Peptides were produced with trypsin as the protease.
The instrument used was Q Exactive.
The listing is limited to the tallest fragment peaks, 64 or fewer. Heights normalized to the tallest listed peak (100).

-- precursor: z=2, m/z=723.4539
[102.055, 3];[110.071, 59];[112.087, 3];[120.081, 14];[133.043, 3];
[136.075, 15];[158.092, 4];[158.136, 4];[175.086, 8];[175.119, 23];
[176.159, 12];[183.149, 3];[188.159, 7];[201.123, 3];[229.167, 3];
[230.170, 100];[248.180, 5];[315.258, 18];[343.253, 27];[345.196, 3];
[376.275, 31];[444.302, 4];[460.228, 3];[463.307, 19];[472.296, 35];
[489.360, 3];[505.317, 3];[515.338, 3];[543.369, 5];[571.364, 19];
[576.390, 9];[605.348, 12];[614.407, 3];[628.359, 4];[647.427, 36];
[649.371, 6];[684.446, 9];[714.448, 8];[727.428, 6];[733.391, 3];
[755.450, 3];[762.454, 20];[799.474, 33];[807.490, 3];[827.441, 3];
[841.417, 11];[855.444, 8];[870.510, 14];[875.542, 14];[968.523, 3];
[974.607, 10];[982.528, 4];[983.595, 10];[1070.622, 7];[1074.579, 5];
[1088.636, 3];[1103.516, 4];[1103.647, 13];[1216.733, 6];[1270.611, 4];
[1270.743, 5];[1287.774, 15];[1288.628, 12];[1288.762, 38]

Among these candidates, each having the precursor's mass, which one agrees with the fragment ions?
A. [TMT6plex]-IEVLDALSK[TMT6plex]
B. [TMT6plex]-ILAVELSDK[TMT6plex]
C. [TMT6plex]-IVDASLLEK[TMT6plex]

Answer: A
b and y ions matched to peaks: 16 for A, 4 for B and 5 for C.

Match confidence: high, 99%
Peak assignments: 376.28 is y1, 463.31 is y2, 576.39 is y3, 647.43 is y4, 762.45 is y5, 875.54 is y6, 974.61 is y7, 1103.65 is y8, 343.25 is b1, 472.30 is b2, 571.36 is b3, 684.45 is b4, 799.47 is b5, 870.51 is b6, 983.60 is b7, 1070.62 is b8, 315.26 is a1, 444.30 is a2, 543.37 is a3, 714.45 is p-H2O++, 201.12 is int(LS), 102.06 is immonium E, 230.17 is intact tag